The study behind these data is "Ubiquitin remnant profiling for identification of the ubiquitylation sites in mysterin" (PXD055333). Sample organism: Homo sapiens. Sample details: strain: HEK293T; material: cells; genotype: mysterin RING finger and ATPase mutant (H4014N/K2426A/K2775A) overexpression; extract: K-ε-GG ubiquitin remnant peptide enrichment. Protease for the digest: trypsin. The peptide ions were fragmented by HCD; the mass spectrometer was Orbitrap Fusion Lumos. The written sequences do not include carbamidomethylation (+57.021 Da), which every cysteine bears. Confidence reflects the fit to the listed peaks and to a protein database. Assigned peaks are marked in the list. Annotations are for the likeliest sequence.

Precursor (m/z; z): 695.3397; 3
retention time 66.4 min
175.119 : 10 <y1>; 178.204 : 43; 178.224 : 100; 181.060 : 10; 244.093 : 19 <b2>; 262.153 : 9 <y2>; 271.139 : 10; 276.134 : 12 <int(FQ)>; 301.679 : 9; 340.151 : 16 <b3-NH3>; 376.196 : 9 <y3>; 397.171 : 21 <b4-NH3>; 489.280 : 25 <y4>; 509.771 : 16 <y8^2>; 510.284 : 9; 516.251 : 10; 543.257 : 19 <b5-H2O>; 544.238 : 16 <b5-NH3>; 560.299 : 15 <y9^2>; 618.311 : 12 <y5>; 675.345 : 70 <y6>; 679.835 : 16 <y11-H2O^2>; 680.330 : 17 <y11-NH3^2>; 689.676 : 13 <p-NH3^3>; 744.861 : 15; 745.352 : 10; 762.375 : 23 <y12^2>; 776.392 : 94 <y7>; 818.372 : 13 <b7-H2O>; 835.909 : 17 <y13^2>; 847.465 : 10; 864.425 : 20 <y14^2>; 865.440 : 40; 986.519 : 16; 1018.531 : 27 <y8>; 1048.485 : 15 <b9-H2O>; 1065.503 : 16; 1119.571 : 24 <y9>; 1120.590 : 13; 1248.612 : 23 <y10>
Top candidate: QDLGFFQETK[GG]TGELNSR - confident
PTMs: a diglycine remnant of ubiquitin on K10 | Calculated mass: 2082.9970 Da | Precursor error: +0.1 ppm | Share of listed intensity explained: 65% | Bonds covered: 14 of 16 | From protein: Antigen peptide transporter 2 (TAP2, Q03519) | Protein positions: 236-252 | Organism: Homo sapiens | Observed mass: 2082.997 Da | Order taken from the database: Q1-D2, F6-Q7